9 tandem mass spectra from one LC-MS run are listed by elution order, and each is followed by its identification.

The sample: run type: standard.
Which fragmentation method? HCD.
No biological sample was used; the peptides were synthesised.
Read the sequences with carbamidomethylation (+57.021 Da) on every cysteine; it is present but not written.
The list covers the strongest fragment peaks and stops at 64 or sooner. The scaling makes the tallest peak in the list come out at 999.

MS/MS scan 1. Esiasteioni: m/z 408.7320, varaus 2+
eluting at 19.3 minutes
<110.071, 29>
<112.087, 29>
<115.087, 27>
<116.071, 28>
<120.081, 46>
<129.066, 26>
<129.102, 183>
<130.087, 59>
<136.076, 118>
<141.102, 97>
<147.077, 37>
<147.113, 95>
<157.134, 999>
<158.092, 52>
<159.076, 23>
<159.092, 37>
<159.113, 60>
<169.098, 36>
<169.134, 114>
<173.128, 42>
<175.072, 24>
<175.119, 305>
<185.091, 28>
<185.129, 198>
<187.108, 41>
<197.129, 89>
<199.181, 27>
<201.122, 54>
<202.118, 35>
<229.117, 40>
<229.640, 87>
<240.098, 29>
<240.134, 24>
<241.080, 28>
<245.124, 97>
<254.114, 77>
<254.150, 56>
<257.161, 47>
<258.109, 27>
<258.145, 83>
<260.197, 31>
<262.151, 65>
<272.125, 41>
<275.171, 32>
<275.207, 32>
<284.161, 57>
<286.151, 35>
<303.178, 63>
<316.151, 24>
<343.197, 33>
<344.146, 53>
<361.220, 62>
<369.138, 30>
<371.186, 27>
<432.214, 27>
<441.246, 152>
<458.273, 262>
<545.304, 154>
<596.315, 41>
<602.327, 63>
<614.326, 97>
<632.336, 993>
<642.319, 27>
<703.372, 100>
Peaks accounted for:
157.13 → a2+
632.34 → y5+
175.12 → y1+
185.13 → b2+
545.30 → y4+
703.37 → y6+
614.33 → y5-H2O+
303.18 → y2+
254.15 → b3-H2O+
201.12 → int. SL
158.09 → y1-NH3+
173.13 → int. SL-CO
286.15 → y2-NH3+
240.10 → int. EQ-H2O
112.09 → imm R-NH3
258.11 → int. EQ
159.08 → int. AS
Suggested sequence: IASLEQR
Confidence: 99%
Error: -0.8 ppm

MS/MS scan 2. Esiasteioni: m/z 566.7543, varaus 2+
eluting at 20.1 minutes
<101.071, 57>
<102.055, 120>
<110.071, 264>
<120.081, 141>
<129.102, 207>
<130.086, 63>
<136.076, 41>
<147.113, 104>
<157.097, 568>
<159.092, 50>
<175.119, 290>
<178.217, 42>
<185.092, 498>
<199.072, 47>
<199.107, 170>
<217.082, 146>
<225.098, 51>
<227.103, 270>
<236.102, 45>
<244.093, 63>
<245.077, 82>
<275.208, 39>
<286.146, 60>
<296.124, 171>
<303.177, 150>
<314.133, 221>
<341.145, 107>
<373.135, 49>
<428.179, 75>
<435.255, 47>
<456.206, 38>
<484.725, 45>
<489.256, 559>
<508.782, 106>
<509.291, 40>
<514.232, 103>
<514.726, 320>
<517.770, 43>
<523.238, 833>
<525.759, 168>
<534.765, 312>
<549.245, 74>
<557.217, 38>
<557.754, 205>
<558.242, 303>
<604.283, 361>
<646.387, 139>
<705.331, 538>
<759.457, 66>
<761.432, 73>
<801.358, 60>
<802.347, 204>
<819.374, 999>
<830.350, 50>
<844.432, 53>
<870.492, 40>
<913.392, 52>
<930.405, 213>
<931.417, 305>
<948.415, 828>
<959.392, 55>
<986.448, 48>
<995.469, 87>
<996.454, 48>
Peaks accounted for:
819.37 → y6+
523.24 → y8++
948.42 → y7+
157.10 → a2+
489.26 → y3+
705.33 → y5+
185.09 → b2+
604.28 → y4+
514.73 → y8-NH3++
558.24 → precursor-NH3++
175.12 → y1+
227.10 → int. PE
314.13 → b3+
930.41 → y7-H2O+
557.75 → precursor-H2O++
802.35 → y6-NH3+
296.12 → b3-H2O+
199.11 → int. PE-CO
303.18 → y2+
217.08 → int. TD
102.06 → imm E
341.15 → int. PEN
514.23 → y8-H2O++
428.18 → b4+
244.09 → int. EN
801.36 → y6-H2O+
101.07 → imm Q
159.09 → imm W
199.07 → int. TD-H2O
557.22 → int. PENTD
Suggested sequence: SPENTDWQR
Confidence: 99%
Error: -0.4 ppm

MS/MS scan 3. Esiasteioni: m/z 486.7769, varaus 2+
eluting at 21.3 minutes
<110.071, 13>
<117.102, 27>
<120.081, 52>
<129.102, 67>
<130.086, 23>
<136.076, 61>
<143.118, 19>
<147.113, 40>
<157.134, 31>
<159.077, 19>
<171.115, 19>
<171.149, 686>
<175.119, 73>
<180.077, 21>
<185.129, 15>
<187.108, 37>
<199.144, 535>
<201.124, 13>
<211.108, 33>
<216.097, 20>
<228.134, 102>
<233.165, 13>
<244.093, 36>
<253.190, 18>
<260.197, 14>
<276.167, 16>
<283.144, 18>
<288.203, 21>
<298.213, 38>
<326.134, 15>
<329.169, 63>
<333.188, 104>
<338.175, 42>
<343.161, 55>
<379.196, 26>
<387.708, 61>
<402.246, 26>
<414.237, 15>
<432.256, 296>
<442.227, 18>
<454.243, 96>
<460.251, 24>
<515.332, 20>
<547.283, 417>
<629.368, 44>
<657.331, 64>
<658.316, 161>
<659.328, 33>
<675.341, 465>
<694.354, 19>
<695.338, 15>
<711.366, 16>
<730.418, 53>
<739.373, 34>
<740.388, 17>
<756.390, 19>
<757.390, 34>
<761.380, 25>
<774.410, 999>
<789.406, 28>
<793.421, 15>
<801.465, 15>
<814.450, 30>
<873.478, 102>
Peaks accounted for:
774.41 → y7+
171.15 → a2+
199.14 → b2+
675.34 → y6+
547.28 → y5+
432.26 → y4+
658.32 → y6-NH3+
333.19 → y3+
228.13 → int. VQ
873.48 → y8+
175.12 → y1+
657.33 → y6-H2O+
329.17 → y6-H2O++
387.71 → y7++
343.16 → int. VQD
338.18 → y6++
298.21 → b3+
244.09 → int. QD
757.39 → y7-NH3+
379.20 → y7-NH3++
442.23 → int. VVQD
276.17 → y2+
Suggested sequence: VVVQDVGTR
Confidence: 99%
Error: -0.8 ppm
Likely interfering peptide: ASGQNLNLR [z=2] - b2+ 159.08, b3+ 216.10, y2+ 288.20, y3+ 402.25, y4+ 515.33, y5+ 629.37, y7+ 814.45

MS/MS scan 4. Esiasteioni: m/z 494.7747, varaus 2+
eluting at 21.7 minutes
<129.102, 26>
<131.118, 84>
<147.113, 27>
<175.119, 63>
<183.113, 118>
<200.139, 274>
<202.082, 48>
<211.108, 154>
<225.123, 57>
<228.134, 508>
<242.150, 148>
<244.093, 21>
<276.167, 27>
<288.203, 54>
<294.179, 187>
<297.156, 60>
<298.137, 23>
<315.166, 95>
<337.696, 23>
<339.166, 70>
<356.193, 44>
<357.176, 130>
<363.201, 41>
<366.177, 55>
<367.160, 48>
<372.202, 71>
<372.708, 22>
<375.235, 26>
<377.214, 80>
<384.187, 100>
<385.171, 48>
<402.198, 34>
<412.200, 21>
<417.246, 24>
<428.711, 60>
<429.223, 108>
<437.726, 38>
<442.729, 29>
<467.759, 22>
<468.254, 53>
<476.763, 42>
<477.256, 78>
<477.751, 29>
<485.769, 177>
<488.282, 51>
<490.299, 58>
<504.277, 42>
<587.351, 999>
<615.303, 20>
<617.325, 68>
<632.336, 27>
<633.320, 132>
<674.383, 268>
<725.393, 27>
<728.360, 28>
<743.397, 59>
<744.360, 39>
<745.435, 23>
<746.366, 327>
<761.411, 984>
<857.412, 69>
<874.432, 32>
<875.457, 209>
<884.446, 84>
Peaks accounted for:
587.35 → y5+
761.41 → y7+
228.13 → b2+
200.14 → a2+
674.38 → y6+
875.46 → y8+
294.18 → y5++
485.77 → precursor-H2O++
211.11 → b2-NH3+
429.22 → y8-H2O++
384.19 → b4-H2O+
315.17 → b3+
377.21 → y3+
372.20 → y7-H2O++
175.12 → y1+
297.16 → b3-H2O+
743.40 → y7-H2O+
490.30 → y4+
202.08 → int. NS
385.17 → b4-NH3+
402.20 → b4+
276.17 → y2+
298.14 → b3-NH3+
337.70 → y6++
Suggested sequence: LNSSPITTR
Confidence: 99%
Error: -0.1 ppm

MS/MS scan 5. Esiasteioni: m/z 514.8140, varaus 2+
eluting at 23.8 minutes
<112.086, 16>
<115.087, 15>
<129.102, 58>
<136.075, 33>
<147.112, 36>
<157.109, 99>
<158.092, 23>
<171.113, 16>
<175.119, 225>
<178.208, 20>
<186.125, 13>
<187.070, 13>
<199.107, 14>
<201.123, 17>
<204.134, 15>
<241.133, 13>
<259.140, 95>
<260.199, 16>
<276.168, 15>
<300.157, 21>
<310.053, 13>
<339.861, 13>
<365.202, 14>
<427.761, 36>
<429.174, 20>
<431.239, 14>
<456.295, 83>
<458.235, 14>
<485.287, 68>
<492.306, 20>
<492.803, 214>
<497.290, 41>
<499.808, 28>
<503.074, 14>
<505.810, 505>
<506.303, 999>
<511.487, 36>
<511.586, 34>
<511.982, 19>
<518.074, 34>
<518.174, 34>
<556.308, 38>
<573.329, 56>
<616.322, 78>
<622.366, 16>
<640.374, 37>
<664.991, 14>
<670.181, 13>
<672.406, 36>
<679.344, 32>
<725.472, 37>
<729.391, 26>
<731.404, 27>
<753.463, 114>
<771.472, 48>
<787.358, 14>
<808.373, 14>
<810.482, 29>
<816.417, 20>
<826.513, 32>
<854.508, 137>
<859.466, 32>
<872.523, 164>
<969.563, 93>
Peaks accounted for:
506.30 → precursor-NH3++
505.81 → precursor-H2O++
175.12 → y1+
872.52 → y8+
854.51 → b8+
753.46 → b7+
157.11 → y1-H2O+
259.14 → y2-NH3+
456.30 → b4+
573.33 → y5+
771.47 → y7+
556.31 → y5-NH3+
725.47 → a7+
640.37 → b6+
672.41 → y6+
427.76 → b8++
826.51 → a8+
158.09 → y1-NH3+
201.12 → int. TV
112.09 → imm R-NH3
622.37 → b6-H2O+
276.17 → y2+
241.13 → b2-NH3+
Suggested sequence: RTVVPSITR
Confidence: 99%
Error: -0.4 ppm

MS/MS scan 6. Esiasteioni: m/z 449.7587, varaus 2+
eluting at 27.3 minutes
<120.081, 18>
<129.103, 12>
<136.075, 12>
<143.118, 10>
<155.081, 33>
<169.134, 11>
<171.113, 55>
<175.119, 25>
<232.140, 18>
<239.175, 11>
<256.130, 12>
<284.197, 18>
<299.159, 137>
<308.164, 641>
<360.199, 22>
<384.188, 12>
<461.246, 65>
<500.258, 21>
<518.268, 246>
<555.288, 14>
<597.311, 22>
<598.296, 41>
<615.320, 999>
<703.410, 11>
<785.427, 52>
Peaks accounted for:
615.32 → y6+
308.16 → y6++
518.27 → y5+
299.16 → y6-H2O++
461.25 → y4+
171.11 → b2+
785.43 → y8+
598.30 → y6-NH3+
155.08 → int. PG
175.12 → y1+
360.20 → y3+
597.31 → y6-H2O+
500.26 → y5-H2O+
284.20 → b3+
232.14 → y2+
256.13 → int. PGT
384.19 → int. PGTQ
143.12 → a2+
Suggested sequence: LGIPGTQGR
Confidence: 99%
Error: -0.4 ppm

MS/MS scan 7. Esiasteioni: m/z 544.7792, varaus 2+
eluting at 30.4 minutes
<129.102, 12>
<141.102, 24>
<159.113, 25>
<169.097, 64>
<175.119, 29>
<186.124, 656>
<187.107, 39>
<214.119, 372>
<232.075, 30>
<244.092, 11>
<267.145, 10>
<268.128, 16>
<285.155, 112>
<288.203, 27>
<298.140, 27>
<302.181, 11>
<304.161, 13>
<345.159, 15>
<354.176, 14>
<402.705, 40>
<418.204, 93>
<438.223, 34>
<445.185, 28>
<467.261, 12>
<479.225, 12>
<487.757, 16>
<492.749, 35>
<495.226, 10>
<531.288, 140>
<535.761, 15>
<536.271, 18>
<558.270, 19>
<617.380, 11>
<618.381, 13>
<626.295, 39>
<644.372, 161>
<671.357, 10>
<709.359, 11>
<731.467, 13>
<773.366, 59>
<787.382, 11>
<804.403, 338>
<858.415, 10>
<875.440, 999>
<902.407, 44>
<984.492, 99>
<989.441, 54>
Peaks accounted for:
875.44 → y7+
186.12 → a2+
214.12 → b2+
804.40 → y6+
644.37 → y5+
531.29 → y4+
285.16 → b3+
418.20 → y3+
402.71 → y6++
438.22 → y7++
232.08 → int. AC
175.12 → y1+
445.19 → b4+
558.27 → b5+
536.27 → precursor-NH3++
268.13 → b3-NH3+
487.76 → y8++
345.16 → int. ACL
304.16 → y2+
787.38 → y6-NH3+
244.09 → int. NE
267.15 → b3-H2O+
858.42 → y7-NH3+
671.36 → b6+
Suggested sequence: NVACLINER
Confidence: 99%
Error: -0.5 ppm

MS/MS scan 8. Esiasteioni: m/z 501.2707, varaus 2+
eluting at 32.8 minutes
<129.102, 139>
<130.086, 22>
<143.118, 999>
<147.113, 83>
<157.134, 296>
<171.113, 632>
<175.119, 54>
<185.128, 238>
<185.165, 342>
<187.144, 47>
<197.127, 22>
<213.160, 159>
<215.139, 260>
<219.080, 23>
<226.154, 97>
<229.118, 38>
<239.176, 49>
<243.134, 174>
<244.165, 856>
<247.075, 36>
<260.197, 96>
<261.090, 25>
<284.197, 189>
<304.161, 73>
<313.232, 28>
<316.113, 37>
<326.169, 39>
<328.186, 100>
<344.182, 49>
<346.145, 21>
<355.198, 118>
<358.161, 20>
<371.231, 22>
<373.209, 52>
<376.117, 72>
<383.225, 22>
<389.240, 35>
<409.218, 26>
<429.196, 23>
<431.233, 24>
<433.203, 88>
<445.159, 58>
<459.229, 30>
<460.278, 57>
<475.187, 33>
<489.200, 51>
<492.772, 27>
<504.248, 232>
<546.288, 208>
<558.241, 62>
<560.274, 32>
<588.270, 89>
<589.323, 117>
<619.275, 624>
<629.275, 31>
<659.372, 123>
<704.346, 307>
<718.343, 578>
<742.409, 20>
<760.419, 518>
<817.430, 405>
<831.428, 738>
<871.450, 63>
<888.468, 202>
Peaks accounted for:
143.12 → a2+
244.17 → y2+
831.43 → y7+
171.11 → b2+
619.28 → y5+
718.34 → y6+
185.17 → int. VL-CO
504.25 → y4+
284.20 → b3+
213.16 → int. VL
129.10 → y1-H2O+
355.20 → y3-H2O+
328.19 → int. LVD
226.15 → y2-H2O+
147.11 → y1+
376.12 → int. DME
373.21 → y3+
247.08 → int. DM
475.19 → int. VDME
459.23 → int. LVDM
261.09 → int. ME
219.08 → int. DM-CO
130.09 → y1-NH3+
346.15 → int. VDM
Suggested sequence: AVLVDMEPK
Confidence: 99%
Error: +0.5 ppm
Likely interfering peptide: LETLLEER [z=2] - y1+ 175.12, b2+ 243.13, y2+ 304.16, b3+ 344.18, y3+ 433.20, y4+ 546.29, y5+ 659.37, y6+ 760.42

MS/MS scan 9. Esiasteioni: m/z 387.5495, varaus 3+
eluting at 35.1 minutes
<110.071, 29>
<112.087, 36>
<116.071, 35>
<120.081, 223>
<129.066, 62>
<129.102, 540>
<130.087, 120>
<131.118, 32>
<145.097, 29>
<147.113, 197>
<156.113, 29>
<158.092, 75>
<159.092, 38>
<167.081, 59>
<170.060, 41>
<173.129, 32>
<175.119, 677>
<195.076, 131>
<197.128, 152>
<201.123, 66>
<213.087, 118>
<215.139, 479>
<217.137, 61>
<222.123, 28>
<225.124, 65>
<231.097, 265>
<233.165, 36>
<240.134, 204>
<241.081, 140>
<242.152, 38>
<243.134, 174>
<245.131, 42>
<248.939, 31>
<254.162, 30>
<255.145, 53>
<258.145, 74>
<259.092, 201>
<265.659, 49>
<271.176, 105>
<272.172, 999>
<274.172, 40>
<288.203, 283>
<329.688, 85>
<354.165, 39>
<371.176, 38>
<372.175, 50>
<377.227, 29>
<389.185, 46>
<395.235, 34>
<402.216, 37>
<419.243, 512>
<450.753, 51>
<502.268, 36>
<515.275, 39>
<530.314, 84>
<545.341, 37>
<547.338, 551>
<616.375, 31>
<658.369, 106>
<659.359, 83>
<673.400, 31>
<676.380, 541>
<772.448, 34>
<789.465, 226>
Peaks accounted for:
175.12 → y1+
547.34 → y4+
676.38 → y5+
419.24 → y3+
215.14 → a2+
288.20 → y2+
231.10 → int. EE-CO
789.47 → y6+
240.13 → int. EK-H2O
259.09 → int. EE
243.13 → b2+
241.08 → int. EE-H2O
658.37 → y5-H2O+
271.18 → y2-NH3+
329.69 → y5-H2O++
530.31 → y4-NH3+
659.36 → y5-NH3+
158.09 → y1-NH3+
258.15 → int. EK
225.12 → b2-H2O+
217.14 → int. ML-CO
450.75 → y7-H2O++
372.18 → b3+
265.66 → y4-NH3++
389.19 → int. EKM
245.13 → int. ML
274.17 → y4++
354.17 → b3-H2O+
515.28 → y8-H2O++
371.18 → int. EKM-H2O
402.22 → y3-NH3+
502.27 → int. LEKM
112.09 → imm R-NH3
395.24 → y6++
Suggested sequence: LEELEKMLR
Confidence: 99%
Error: -0.4 ppm